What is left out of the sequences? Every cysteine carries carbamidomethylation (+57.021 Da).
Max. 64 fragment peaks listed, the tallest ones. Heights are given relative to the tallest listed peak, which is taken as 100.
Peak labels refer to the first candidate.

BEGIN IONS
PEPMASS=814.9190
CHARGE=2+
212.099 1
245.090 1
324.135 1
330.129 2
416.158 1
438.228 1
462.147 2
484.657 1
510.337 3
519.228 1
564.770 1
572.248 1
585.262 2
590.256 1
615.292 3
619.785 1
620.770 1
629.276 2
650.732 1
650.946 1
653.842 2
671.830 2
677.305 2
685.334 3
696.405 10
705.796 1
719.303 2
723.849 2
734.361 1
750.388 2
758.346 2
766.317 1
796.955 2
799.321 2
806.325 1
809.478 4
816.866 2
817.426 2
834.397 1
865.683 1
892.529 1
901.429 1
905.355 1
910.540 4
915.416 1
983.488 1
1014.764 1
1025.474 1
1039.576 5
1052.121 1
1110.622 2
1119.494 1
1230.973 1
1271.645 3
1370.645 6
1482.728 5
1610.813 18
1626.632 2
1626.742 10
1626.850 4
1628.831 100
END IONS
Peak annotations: 510.34: y(4), 519.23: b(4), 572.25: b(5)-H2O, 590.26: b(5), 619.79: b(11)-H2O^2, 685.33: b(12)^2, 696.41: y(6), 719.30: b(6), 750.39: y(13)^2, 809.48: y(7), 892.53: y(8)-H2O, 910.54: y(8), 915.42: b(8)-H2O, 1039.58: y(9), 1110.62: y(10), 1119.49: b(10), 1482.73: b(13), 1628.83: p
Top candidate: EKTCAETLGEHIIK
How sure: secure
Calculated mass: 1627.8240 Da | Mass error: -0.3 ppm | Protein's organism: Mus musculus | Measured neutral mass: 1627.823 Da | Stretches of unproven order: K2-C4, G9-E10, H11-I12

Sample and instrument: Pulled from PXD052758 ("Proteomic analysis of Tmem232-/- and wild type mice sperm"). Species of origin: Mus musculus. Sample details: material: sperm from caudal epididymis; time: 8 weeks old; multiplexed genotypes: Tmem232 knockout and wild type. For digestion, trypsin was used. These spectra were measured on timsTOF Pro. Charge deconvolution was applied to those fragments whose charge was readable.